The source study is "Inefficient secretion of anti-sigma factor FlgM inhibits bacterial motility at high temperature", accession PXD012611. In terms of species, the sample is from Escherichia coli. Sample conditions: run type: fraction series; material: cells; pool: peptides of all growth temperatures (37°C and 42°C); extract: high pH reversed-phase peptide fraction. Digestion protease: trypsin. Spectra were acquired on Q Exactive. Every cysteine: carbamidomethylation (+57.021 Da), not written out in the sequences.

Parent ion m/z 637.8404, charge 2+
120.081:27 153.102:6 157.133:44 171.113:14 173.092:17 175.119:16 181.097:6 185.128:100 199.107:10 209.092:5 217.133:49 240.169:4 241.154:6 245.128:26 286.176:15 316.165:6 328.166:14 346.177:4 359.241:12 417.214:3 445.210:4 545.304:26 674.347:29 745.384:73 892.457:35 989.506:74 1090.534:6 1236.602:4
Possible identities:
- LATPFAEGEALR - 99%
Modifications: none
Elemental formula: C57H91N15O18
Backbone bonds with an ion: 8 of 11
Order taken from the database: L1-A2, G8-E9, A10-L11
Annotation: 175.119 = y1, 359.241 = y3, 545.304 = y5, 674.347 = y6, 745.384 = y7, 892.457 = y8, 989.506 = y9, 185.128 = b2, 286.176 = b3, 157.133 = a2, 171.113 = internal-TP-CO, 173.092 = internal-AT, 181.097 = internal-TP-H2O, 199.107 = internal-TP, 217.133 = internal-PF-CO, 245.128 = internal-PF, 316.165 = internal-PFA, 328.166 = internal-TPF-H2O, 346.177 = internal-TPF, 417.214 = internal-ATPF, 445.210 = internal-PFAE, 120.081 = imm. F